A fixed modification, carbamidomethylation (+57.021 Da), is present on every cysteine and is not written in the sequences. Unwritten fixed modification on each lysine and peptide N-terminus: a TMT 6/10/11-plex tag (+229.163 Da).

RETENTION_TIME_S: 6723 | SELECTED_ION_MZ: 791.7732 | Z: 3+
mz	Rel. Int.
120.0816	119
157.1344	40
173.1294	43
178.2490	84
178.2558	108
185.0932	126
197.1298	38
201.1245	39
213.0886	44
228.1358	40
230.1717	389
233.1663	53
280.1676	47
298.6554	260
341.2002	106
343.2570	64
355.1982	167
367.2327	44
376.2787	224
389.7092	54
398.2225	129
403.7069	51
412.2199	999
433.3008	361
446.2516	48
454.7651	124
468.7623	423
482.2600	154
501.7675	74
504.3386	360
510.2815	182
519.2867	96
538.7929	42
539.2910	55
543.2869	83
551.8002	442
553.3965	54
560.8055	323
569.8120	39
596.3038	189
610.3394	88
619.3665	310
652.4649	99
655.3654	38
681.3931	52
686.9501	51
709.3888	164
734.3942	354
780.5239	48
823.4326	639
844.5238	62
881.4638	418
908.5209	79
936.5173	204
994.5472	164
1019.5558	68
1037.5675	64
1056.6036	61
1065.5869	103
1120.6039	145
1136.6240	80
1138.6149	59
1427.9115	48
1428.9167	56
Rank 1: HDNLNITTVAALFDDAGK (very high)
Modifications: only the fixed ones; Formula: C99[13C]8H171N25[15N]2O33; Monoisotopic mass: 2372.2742 Da; Mass error: +9.9 ppm; Explained intensity: 77%; Bonds covered: 17 of 17; From protein: Peptidoglycan-binding LysM (Dhaf_2242, B8FSR2); Position in protein: 161-178; Organism: Desulfitobacterium hafniense
Annotated peaks: 120.08 is immonium F, 173.13 is int. TV-CO, 201.12 is int. TV, 228.14 is int. NL, 230.17 is whole tag, 298.66 is b3++, 355.20 is b4++, 367.23 is b1+, 376.28 is y1+, 403.71 is b5-NH3++, 412.22 is b5++, 433.30 is y2+, 468.76 is b6++, 482.26 is b2+, 504.34 is y3+, 510.28 is b7-H2O++, 519.29 is b7++, 560.81 is b8-H2O++, 569.81 is b8++, 596.30 is b3+, 610.34 is b9-H2O++, 619.37 is y4+, 681.39 is a4+, 709.39 is b4+, 734.39 is y5+, 823.43 is b5+, 881.46 is y6+, 908.52 is a6+, 936.52 is b6+, 994.55 is y7+, 1019.56 is b7-H2O+, 1037.57 is b7+, 1065.59 is y8+, 1120.60 is b8-H2O+, 1136.62 is y9+, 1138.61 is b8+

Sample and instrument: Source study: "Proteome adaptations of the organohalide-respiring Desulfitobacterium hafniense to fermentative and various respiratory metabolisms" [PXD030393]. Source species: Desulfitobacterium hafniense DCB-2. Sample conditions: strain: DCB-2; material: cells; extract: OFF-Gel peptide fraction; fraction: 02. The protease used was trypsin. The peptide ions were fragmented by HCD; the mass spectrometer was Orbitrap Fusion Lumos.